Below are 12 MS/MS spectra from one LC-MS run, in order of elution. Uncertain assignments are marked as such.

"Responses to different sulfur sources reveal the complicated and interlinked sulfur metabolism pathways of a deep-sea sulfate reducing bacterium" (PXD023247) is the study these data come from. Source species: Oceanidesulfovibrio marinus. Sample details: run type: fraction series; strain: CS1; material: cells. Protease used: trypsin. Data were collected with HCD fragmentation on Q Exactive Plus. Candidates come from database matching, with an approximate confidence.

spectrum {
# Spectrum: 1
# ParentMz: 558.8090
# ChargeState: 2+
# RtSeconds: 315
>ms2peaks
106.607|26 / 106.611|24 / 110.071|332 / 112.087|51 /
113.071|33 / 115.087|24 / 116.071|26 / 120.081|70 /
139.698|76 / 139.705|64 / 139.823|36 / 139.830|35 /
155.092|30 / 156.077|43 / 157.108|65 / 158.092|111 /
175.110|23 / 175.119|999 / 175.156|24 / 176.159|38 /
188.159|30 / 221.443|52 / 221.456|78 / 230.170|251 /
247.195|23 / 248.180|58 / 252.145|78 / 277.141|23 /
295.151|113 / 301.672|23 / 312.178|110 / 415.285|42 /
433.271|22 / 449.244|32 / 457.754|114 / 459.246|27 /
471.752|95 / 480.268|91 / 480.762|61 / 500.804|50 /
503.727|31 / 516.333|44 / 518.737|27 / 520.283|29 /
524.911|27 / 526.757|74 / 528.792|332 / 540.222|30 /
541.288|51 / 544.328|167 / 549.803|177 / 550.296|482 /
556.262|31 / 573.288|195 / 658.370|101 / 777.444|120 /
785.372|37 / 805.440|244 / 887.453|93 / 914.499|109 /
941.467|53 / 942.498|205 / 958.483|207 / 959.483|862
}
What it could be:
- K(tmt)GENFHR - possible
- (tmt)-KGENFHR - unlikely
Same sequence; the site is what is uncertain.
Peak labels, assuming the first: 110.07 = immonium H, 112.09 = immonium R-NH3, 120.08 = immonium F, 157.11 = y1-H2O, 158.09 = y1-NH3, 175.12 = y1, 230.17 = intact tag, 295.15 = y2-NH3, 312.18 = y2, 415.29 = b2, 459.25 = y3, 471.75 = b6^2, 516.33 = a3, 544.33 = b3, 549.80 = p-H2O^2, 550.30 = p-NH3^2, 556.26 = y4-NH3, 573.29 = y4, 658.37 = b4, 777.44 = a5, 805.44 = b5, 914.50 = a6, 942.50 = b6

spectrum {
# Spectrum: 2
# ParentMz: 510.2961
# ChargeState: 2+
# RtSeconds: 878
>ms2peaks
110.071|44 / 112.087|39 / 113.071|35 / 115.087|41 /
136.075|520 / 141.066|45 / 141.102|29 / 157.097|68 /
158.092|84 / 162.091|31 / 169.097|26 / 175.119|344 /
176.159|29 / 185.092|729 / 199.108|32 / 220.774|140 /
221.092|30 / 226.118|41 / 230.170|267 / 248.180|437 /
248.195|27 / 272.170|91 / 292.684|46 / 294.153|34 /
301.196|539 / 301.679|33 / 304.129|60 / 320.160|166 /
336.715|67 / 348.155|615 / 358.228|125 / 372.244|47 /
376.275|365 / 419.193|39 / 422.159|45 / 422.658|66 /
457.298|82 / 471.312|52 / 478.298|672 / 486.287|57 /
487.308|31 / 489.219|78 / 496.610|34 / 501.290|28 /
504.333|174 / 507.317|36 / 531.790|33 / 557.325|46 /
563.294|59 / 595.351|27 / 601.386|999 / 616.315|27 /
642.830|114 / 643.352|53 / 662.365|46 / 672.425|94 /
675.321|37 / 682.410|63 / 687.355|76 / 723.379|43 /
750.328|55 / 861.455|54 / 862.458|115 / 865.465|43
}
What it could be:
- (tmt)-QVPAGYR - unlikely
Peak labels: 112.09 = immonium R-NH3, 136.08 = immonium Y, 158.09 = y1-NH3, 175.12 = y1, 230.17 = intact tag, 358.23 = b1, 457.30 = b2, 501.29 = p-H2O^2, 563.29 = y5, 662.37 = y6, 682.41 = b5

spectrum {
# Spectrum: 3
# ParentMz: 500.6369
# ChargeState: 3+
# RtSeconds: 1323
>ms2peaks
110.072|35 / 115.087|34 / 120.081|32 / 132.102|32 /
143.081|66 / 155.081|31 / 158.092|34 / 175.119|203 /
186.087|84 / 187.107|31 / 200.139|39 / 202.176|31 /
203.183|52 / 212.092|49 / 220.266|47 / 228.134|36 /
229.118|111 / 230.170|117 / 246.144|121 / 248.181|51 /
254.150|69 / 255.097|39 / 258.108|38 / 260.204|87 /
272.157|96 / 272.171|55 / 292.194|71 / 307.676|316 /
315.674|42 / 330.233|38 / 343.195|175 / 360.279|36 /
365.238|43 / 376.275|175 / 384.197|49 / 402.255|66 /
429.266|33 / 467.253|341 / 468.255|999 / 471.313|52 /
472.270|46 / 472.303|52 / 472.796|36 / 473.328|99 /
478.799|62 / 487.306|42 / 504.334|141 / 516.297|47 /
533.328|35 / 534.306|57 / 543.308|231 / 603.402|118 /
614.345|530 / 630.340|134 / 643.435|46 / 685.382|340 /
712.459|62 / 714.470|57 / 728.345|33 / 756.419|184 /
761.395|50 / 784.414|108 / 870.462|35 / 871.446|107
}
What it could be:
- (tmt)-ATNNPGIVQK(tmt) - probable
Molecular formula: C60[13C]8H116N16[15N]2O19
Calculated mass: 1498.8873 Da
Explained intensity: 17%
Peak labels: 230.17 = intact tag, 376.28 = y1, 402.26 = b2, 487.31 = y2-NH3, 504.33 = y2, 516.30 = b3, 603.40 = y3, 630.34 = b4, 756.42 = a6, 784.41 = b6

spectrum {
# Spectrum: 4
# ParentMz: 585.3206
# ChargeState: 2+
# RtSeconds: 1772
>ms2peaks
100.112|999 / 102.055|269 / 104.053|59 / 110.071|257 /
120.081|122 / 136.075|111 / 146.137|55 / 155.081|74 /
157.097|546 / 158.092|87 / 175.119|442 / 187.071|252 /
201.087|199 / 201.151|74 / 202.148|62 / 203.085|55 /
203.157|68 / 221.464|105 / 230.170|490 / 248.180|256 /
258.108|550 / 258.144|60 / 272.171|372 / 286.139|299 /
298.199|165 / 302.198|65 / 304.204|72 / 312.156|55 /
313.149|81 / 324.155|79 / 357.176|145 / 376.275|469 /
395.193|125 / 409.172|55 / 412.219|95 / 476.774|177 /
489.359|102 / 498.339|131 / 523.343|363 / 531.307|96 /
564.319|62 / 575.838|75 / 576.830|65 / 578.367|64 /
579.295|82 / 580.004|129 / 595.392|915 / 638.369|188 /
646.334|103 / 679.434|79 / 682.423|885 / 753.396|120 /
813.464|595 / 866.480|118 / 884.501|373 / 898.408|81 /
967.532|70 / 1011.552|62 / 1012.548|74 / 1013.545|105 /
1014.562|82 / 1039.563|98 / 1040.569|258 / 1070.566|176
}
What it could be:
- VGEAMSPPLIR - confident
Molecular formula: C51H88N14O15S
Calculated mass: 1168.6274 Da
Explained intensity: 45%
Peak labels: 102.06 = immonium E, 104.05 = immonium M, 157.10 = b2, 158.09 = y1-NH3, 175.12 = y1, 258.11 = int(GEA), 258.14 = a3, 286.14 = b3, 298.20 = y5^2, 357.18 = b4, 498.34 = y4, 578.37 = y5-NH3, 595.39 = y5, 682.42 = y6, 813.46 = y7, 884.50 = y8, 1013.55 = y9, 1070.57 = y10

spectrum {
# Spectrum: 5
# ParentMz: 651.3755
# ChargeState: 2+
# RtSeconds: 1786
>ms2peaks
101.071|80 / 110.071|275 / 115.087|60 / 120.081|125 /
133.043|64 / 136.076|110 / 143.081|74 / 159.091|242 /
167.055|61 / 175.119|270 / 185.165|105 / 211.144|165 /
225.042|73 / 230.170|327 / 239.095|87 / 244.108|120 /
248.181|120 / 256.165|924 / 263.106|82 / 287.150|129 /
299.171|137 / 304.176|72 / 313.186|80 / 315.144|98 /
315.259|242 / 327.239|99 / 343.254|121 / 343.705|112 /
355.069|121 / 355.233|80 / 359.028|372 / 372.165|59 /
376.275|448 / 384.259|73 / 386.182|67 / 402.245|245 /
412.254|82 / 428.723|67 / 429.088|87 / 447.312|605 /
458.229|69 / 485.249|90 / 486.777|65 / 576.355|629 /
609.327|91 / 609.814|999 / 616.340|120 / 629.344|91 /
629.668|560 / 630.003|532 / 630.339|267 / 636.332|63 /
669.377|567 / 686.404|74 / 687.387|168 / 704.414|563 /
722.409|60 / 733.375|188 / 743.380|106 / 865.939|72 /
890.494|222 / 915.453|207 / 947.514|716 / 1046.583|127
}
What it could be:
- AAIVGWQEAK(tmt) - confident
Molecular formula: C57[13C]4H97N14[15N]O16
Calculated mass: 1300.7342 Da
Explained intensity: 42%
Peak labels: 101.07 = immonium Q, 115.09 = a2, 143.08 = b2, 159.09 = immonium W, 230.17 = intact tag, 256.17 = b3, 327.24 = a4, 355.23 = b4, 372.17 = int(GWQ), 376.28 = y1, 384.26 = a5, 412.25 = b5, 447.31 = y2, 576.36 = y3, 686.40 = y4-H2O, 687.39 = y4-NH3, 704.41 = y4, 890.49 = y5, 947.51 = y6, 1046.58 = y7

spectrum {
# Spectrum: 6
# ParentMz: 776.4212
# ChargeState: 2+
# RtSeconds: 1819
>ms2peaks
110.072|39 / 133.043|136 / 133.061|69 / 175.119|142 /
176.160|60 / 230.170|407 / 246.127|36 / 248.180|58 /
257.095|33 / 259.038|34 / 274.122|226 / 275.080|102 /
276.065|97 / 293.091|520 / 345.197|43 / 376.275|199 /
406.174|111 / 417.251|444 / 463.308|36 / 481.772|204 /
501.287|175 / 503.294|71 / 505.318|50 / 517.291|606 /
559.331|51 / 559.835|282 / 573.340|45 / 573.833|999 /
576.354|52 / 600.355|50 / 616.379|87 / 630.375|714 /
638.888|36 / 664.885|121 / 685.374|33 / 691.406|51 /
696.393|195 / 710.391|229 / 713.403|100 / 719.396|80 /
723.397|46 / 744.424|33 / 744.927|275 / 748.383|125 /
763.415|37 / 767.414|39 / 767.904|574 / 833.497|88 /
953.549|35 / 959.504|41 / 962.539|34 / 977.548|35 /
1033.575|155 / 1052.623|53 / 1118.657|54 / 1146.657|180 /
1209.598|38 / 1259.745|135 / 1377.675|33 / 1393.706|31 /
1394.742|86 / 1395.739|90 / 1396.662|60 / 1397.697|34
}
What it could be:
- (tmt)-MK(tmt)DEAILC(cam)N - confident
Molecular formula: C60[13C]8H116N14[15N]2O20S2
Calculated mass: 1550.8202 Da
Explained intensity: 61%
Peak labels: 133.04 = immonium C(cam), 133.06 = y1, 230.17 = intact tag, 246.13 = int(LC(cam)-CO), 274.12 = int(LC(cam)), 275.08 = y2-H2O, 276.07 = y2-NH3, 293.09 = y2, 406.17 = y3, 481.77 = b4^2, 517.29 = b5^2, 573.83 = b6^2, 630.38 = b7^2, 710.39 = b8^2, 767.41 = p-H2O^2, 767.90 = p-NH3^2, 833.50 = b3, 962.54 = b4, 1033.58 = b5, 1118.66 = a6, 1146.66 = b6, 1259.75 = b7

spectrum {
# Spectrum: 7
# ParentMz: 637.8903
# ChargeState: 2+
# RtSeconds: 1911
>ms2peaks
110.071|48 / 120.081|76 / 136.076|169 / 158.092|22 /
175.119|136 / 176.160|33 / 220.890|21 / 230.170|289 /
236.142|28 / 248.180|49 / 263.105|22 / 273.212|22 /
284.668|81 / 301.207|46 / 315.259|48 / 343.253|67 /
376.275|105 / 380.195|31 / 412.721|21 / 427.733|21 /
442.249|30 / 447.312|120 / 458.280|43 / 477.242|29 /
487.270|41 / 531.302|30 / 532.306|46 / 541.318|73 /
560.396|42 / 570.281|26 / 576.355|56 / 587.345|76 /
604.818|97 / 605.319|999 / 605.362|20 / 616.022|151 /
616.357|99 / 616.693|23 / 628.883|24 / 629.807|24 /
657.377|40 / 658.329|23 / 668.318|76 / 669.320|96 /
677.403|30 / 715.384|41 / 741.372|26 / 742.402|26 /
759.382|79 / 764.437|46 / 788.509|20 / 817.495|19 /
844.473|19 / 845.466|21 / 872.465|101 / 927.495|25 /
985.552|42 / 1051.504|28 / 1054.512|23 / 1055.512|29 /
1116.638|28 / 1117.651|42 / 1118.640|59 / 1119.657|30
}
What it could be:
- (tmt)-LDEQLAK(tmt) - unlikely
- (tmt)-AADIDLAK(tmt) - unlikely
More than one peptide fits the precursor and some of the fragments.
Peak labels, assuming the first: 230.17 = intact tag, 315.26 = a1, 343.25 = b1, 376.28 = y1, 447.31 = y2, 458.28 = b2, 560.40 = y3, 628.88 = p-H2O^2, 715.38 = b4, 817.50 = y5

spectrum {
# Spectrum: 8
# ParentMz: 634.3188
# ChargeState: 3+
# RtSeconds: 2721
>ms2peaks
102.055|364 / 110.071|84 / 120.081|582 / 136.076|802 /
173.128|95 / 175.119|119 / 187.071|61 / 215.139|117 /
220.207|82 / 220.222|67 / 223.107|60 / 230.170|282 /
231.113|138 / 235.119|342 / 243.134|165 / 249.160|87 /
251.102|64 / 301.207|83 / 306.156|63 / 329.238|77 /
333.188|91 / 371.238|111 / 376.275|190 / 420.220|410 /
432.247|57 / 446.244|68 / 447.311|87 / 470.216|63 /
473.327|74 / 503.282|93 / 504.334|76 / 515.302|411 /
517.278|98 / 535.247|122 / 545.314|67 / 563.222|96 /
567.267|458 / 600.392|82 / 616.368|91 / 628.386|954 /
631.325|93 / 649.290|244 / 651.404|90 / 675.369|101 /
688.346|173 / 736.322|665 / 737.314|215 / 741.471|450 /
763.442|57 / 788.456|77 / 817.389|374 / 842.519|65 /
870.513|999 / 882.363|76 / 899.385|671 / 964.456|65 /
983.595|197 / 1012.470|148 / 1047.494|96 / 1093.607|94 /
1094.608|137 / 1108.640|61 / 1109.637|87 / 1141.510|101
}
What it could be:
- (tmt)-TDANGEFTVGIPHAGW - probable
Molecular formula: C83[13C]4H126N21[15N]O26
Calculated mass: 1899.9318 Da
Explained intensity: 22%
Peak labels: 102.06 = immonium E, 110.07 = immonium H, 120.08 = immonium F, 230.17 = intact tag, 446.24 = b2, 470.22 = y4, 517.28 = b3, 567.27 = y5, 631.33 = b4, 688.35 = b5, 817.39 = b6, 964.46 = b7, 1047.49 = b8-H2O

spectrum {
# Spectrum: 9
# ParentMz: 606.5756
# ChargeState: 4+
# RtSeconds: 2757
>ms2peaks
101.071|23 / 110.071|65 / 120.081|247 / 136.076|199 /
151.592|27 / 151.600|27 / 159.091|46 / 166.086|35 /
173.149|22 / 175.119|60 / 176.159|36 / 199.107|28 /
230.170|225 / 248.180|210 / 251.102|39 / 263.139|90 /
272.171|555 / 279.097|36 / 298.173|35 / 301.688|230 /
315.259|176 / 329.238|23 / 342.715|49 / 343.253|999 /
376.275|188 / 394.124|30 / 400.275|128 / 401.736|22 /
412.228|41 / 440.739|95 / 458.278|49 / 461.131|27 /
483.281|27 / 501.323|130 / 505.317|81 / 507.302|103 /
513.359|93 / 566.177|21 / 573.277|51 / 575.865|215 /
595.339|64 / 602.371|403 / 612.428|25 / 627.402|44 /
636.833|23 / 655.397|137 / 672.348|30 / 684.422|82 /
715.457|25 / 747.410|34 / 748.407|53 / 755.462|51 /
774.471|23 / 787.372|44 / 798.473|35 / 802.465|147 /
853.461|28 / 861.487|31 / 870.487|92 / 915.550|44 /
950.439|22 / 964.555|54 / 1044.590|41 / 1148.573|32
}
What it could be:
- (tmt)-AVTPGFIESDM(ox)TDVLPEK(tmt) - confident
Molecular formula: C102[13C]8H177N21[15N]2O35S
Calculated mass: 2422.2707 Da
Explained intensity: 33%
Peak labels: 120.08 = immonium F, 230.17 = intact tag, 301.69 = y3^2, 376.28 = y1, 400.28 = b2, 501.32 = b3, 505.32 = y2, 602.37 = y3, 627.40 = a5, 655.40 = b5, 715.46 = y4, 774.47 = a6, 802.47 = b6, 915.55 = b7, 1044.59 = b8

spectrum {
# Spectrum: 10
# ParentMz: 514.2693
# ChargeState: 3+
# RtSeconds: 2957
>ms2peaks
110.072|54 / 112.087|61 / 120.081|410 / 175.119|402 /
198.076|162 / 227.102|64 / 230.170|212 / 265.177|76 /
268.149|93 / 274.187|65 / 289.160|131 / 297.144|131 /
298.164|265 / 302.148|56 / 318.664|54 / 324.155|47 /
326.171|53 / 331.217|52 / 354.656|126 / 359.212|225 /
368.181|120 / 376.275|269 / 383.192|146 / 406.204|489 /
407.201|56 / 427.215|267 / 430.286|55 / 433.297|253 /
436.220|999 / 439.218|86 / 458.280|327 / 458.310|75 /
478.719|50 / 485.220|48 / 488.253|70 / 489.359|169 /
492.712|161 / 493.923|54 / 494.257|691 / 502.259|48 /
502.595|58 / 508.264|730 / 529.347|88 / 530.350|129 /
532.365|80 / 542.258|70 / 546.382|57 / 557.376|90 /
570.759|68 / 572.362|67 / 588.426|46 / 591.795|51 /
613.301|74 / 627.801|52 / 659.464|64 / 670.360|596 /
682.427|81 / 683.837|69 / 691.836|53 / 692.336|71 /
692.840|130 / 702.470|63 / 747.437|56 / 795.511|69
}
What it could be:
- (tmt)-EVPDFEVGLLR with a calcium ion in place of two protons (+37.947 Da) (unlocalised) - probable
Peak labels: 112.09 = immonium R-NH3, 120.08 = immonium F, 175.12 = y1, 230.17 = intact tag, 331.22 = a1, 359.21 = b1, 427.22 = y7-H2O^2, 430.29 = a2, 436.22 = y7^2, 458.28 = b2, 458.31 = y4, 485.22 = y8-NH3^2, 508.26 = p-H2O^3, 542.26 = y9^2, 557.38 = y5, 591.80 = y10^2, 670.36 = b4

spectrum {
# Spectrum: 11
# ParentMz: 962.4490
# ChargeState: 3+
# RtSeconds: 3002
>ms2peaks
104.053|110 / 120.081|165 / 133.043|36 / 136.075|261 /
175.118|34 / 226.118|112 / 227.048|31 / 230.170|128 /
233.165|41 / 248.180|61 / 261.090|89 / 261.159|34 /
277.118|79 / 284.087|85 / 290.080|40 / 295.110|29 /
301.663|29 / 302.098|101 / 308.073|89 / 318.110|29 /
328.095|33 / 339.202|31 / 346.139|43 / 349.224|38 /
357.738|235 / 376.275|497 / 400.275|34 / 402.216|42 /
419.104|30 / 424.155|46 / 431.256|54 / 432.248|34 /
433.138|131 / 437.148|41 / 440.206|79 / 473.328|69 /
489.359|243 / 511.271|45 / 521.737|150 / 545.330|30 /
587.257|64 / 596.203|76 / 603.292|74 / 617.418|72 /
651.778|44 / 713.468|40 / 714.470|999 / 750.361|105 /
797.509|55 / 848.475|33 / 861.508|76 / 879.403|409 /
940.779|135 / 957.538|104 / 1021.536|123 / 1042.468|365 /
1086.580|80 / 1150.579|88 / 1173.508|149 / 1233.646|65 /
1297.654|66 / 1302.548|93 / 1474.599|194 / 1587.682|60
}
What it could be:
- (tmt)-GDSNFEYMEGDLFEC(cam)M(ox)PQLK(tmt) with an M+1 precursor - confident
Molecular formula: C120[13C]8H192N26[15N]2O41S3
Calculated mass: 2883.3171 Da
Explained intensity: 87%
Peak labels: 104.05 = immonium M, 120.08 = immonium F, 133.04 = immonium C(cam), 136.08 = immonium Y, 226.12 = int(PQ), 230.17 = intact tag, 233.17 = int(LF-CO), 261.09 = int(ME), 261.16 = int(LF), 277.12 = int(FE), 284.09 = int(EGD-H2O), 290.08 = int(EC(cam)), 295.11 = int(YM), 302.10 = int(EGD), 308.07 = int(C(cam)M(ox)), 318.11 = int(MEG), 339.20 = int(PQL), 349.22 = y4-NH3^2, 357.74 = y4^2, 376.28 = y1, 402.22 = b2, 424.16 = int(EYM), 431.26 = y5^2, 433.14 = int(MEGD), 437.15 = int(FEC(cam)), 489.36 = y2, 511.27 = y6^2, 603.29 = b4, 617.42 = y3, 714.47 = y4, 750.36 = b5, 797.51 = y5-CH4SO, 861.51 = y5, 879.40 = b6, 940.78 = p-CH4SO^3, 957.54 = y6-CH4SO, 1021.54 = y6, 1042.47 = b7, 1086.58 = y7-CH4SO, 1150.58 = y7, 1173.51 = b8, 1233.65 = y8-CH4SO, 1297.65 = y8, 1302.55 = b9, 1474.60 = b11, 1587.68 = b12

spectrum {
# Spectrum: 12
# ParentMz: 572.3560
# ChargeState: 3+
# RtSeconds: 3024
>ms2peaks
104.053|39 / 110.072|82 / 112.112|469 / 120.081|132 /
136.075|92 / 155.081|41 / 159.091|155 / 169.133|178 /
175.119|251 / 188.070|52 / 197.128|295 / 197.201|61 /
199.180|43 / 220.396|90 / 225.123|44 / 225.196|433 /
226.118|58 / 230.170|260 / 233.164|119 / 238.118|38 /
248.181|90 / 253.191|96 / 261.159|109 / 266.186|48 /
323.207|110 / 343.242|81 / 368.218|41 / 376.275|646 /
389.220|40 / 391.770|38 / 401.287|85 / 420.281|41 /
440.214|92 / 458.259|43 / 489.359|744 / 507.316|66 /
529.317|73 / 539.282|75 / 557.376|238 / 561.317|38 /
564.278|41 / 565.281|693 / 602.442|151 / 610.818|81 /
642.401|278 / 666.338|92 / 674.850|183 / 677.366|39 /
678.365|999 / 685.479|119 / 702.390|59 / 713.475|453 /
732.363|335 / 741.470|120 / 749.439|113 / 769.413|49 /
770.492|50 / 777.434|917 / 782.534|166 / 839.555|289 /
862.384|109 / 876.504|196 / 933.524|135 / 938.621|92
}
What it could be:
- (tmt)-GYDIVVGPT(-h2o)ILK(tmt) - probable
Molecular formula: C76[13C]8H137N15[15N]2O20
Calculated mass: 1714.0435 Da
Explained intensity: 55%
Peak labels: 136.08 = immonium Y, 155.08 = int(GP), 169.13 = int(T(-h2o)I-CO), 197.13 = int(T(-h2o)I), 230.17 = intact tag, 238.12 = int(GPT(-h2o)), 343.24 = y4^2, 376.28 = y1, 391.77 = y5^2, 420.28 = y6^2, 489.36 = y2, 565.28 = b3, 602.44 = y3, 678.37 = b4, 685.48 = y4, 749.44 = a5, 777.43 = b5, 782.53 = y5, 839.56 = y6, 876.50 = b6, 933.52 = b7, 938.62 = y7